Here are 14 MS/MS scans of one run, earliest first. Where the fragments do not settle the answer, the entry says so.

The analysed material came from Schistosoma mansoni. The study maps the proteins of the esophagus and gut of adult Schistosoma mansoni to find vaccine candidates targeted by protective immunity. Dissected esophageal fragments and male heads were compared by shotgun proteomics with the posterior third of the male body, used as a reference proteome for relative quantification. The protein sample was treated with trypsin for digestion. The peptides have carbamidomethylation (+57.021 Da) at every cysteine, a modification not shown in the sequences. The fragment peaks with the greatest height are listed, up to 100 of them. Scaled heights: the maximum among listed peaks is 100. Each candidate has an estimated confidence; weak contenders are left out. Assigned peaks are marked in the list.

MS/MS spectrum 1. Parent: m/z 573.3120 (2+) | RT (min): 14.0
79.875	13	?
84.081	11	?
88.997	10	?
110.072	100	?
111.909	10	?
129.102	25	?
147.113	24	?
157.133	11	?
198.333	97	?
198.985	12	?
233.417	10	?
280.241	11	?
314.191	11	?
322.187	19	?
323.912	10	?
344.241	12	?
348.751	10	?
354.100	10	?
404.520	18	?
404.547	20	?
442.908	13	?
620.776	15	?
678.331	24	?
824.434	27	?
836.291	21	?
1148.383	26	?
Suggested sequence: unassigned

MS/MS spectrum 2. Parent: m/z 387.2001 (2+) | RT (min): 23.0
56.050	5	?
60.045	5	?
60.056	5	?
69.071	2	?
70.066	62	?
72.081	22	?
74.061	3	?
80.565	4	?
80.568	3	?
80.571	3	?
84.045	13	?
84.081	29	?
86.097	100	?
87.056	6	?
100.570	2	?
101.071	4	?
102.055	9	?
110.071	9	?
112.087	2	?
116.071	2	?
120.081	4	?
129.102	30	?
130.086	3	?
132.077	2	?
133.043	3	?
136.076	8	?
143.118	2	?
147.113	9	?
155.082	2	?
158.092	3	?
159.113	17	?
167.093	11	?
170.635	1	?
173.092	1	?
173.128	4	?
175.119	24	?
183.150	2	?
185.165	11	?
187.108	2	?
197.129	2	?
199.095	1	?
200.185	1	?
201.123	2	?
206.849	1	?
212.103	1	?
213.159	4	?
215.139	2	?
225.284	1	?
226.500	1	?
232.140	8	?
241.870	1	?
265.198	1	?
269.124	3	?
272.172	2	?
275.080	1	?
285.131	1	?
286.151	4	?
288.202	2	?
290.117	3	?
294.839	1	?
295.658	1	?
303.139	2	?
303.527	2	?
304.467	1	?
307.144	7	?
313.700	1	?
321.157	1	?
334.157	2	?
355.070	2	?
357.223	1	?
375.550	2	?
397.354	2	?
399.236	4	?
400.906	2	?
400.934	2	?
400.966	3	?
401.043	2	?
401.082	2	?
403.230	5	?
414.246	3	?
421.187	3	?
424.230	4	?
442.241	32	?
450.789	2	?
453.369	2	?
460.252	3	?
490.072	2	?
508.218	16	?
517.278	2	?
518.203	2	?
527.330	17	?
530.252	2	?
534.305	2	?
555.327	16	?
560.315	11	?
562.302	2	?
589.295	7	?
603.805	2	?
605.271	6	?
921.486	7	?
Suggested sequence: unidentified

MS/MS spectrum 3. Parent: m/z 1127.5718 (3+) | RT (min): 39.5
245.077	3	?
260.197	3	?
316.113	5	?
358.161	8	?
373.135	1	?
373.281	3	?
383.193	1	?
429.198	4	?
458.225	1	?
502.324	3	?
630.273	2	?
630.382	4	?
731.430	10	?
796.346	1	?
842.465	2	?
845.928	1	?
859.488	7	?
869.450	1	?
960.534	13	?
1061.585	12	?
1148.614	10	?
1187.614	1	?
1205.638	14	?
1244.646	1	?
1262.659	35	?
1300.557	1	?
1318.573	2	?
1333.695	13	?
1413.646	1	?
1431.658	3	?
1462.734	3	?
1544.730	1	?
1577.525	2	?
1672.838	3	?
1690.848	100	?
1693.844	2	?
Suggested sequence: none found

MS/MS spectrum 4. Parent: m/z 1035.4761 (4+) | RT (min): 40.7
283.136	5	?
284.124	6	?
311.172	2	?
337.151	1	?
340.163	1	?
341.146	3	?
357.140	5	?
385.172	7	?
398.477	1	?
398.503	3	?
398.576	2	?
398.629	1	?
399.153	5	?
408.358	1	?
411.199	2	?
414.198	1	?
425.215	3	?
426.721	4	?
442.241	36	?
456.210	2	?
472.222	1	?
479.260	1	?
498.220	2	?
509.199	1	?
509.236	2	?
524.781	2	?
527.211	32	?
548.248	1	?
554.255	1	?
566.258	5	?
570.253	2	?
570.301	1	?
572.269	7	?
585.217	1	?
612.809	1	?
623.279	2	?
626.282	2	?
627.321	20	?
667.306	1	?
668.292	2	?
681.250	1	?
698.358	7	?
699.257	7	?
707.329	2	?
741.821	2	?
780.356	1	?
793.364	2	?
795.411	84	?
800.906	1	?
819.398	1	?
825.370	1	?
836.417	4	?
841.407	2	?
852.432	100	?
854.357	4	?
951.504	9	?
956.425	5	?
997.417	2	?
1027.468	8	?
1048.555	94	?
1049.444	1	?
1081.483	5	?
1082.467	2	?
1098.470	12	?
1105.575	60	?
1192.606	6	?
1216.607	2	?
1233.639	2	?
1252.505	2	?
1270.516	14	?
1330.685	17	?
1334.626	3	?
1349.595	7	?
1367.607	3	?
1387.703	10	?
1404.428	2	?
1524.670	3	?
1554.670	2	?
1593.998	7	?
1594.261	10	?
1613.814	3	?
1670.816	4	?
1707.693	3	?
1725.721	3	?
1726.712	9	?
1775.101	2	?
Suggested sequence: unidentified

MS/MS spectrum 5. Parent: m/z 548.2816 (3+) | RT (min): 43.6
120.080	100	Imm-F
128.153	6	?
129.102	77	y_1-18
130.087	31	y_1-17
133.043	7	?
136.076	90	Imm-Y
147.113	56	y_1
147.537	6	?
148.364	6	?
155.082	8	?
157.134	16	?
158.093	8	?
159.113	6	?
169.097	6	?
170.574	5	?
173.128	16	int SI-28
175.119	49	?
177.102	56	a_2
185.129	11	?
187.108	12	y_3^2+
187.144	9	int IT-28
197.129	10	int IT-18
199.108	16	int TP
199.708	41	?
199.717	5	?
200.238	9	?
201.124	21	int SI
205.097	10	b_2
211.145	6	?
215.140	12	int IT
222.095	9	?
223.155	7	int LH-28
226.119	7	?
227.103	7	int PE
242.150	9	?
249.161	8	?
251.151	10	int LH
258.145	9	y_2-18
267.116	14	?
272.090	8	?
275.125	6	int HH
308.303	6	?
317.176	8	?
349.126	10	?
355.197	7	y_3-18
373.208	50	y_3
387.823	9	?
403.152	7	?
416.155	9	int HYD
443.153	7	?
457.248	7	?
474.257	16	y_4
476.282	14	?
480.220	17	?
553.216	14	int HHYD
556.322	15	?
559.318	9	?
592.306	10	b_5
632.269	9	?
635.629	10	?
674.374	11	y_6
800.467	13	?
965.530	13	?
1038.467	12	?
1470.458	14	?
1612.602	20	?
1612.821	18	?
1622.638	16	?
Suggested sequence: GFLHHYDVSITPEK
Chance of being right: 0.85
Not ruled out: something unlisted - 0.15
Calculated mass: 1641.8151 Da | Order not fixed by the main ion series: G1-F2, L3-H5, Y6-V8, S9-I10, P12-E13

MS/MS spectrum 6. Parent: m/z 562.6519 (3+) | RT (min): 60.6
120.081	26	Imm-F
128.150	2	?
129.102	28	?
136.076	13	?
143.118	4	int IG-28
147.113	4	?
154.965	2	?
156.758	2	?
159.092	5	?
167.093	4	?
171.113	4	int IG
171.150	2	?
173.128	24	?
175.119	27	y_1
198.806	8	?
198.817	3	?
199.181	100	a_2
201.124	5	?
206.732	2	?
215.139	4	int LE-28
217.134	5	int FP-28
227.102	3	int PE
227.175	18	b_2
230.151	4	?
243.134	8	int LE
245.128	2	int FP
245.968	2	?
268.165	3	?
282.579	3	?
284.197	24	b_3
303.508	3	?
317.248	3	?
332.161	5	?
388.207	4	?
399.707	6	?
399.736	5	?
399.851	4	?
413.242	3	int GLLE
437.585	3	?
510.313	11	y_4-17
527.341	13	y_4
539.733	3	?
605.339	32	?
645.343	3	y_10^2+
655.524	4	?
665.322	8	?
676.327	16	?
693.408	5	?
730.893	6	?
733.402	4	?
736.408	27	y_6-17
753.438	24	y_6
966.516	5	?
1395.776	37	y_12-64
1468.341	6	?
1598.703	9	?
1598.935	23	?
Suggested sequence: LIGLLEM[+15.9949]FPEPVRR
Chance of being right: 0.80
Not ruled out: something unlisted - 0.20

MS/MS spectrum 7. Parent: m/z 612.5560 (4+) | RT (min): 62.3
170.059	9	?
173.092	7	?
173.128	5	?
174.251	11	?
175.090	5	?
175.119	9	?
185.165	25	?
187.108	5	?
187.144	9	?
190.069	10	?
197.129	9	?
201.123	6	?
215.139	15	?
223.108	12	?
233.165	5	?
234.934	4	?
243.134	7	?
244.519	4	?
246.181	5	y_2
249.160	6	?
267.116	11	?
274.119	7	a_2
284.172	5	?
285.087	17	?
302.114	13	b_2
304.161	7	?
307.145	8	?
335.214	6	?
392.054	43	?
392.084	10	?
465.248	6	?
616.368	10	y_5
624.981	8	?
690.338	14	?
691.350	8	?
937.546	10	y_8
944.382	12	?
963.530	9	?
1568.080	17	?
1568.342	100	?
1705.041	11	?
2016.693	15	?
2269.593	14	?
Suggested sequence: WDAMYSLISGRDDALHQELVK
Chance of being right: 0.60
Not ruled out: something unlisted - 0.40

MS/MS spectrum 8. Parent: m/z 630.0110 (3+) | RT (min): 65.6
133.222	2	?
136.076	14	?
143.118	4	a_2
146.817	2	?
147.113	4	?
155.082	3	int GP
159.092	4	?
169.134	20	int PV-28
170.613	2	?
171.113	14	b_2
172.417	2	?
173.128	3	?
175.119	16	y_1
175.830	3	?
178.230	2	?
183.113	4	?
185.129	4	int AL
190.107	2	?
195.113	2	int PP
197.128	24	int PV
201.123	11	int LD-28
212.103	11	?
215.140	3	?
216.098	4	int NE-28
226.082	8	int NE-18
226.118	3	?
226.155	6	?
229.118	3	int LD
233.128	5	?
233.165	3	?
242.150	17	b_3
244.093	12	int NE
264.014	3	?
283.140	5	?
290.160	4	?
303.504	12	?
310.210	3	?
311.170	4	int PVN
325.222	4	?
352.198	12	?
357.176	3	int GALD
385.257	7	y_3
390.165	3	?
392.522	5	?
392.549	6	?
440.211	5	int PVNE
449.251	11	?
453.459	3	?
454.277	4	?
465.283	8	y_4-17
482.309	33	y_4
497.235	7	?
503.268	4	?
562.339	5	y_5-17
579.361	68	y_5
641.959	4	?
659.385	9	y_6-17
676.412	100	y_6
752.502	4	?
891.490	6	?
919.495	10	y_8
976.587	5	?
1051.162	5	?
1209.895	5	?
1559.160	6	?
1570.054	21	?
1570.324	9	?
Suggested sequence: LGALDFVGPVNEPPPPIR
Chance of being right: 0.90
Not ruled out: none found
Calculated mass: 1887.0254 Da | Order not fixed by the main ion series: L1-G2, L4-V10, N11-E12, P16-I17

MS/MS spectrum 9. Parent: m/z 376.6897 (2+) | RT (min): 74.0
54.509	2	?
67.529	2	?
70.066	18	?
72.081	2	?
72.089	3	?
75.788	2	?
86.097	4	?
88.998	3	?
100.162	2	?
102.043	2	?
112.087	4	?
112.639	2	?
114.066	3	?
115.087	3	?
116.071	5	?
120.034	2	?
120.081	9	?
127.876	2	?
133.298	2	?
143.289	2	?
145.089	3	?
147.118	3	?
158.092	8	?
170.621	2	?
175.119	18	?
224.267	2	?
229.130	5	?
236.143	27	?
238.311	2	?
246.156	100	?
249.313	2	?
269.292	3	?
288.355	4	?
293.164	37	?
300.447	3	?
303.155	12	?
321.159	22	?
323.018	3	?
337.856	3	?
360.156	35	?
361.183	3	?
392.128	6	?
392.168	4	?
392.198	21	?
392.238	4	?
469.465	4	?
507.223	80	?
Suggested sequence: no confident match

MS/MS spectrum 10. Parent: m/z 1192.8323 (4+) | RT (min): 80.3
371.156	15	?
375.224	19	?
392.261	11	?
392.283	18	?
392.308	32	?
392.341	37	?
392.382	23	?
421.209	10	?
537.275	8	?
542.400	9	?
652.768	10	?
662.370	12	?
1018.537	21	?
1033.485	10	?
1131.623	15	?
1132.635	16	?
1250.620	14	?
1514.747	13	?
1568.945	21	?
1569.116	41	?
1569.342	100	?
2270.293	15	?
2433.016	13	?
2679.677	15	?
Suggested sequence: no confident match

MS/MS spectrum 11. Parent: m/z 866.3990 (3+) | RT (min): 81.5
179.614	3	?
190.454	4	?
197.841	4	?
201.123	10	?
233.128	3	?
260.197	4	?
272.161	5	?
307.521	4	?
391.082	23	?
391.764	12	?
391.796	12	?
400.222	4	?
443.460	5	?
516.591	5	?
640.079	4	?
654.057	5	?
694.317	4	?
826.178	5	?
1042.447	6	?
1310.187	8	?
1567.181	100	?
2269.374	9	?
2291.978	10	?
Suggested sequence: unidentified

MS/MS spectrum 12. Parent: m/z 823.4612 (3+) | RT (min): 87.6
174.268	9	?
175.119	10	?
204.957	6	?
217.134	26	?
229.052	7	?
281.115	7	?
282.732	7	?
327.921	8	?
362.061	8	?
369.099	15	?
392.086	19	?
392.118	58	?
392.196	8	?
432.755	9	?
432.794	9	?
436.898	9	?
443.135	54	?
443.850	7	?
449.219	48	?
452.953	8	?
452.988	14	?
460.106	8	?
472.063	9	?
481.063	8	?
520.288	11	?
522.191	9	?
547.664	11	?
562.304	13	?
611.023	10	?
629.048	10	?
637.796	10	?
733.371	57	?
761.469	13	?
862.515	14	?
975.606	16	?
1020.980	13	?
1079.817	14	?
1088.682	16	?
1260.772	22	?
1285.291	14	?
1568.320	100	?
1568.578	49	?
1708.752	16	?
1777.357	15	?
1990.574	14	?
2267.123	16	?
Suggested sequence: no reliable match

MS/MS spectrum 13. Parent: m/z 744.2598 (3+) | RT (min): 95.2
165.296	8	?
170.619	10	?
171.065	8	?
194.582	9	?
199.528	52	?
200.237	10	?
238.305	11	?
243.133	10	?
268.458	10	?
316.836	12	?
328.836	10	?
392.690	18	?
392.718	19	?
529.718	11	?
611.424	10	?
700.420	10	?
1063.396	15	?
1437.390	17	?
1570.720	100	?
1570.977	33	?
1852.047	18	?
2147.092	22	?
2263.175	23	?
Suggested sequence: none found

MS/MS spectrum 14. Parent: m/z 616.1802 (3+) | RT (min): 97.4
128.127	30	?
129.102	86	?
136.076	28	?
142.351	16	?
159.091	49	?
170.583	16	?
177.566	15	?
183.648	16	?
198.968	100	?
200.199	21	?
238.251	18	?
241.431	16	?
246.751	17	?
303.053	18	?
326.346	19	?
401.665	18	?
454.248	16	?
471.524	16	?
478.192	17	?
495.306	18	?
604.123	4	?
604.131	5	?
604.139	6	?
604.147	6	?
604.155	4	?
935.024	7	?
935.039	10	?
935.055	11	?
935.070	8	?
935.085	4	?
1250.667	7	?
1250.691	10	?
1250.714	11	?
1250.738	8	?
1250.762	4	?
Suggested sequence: no peptide assigned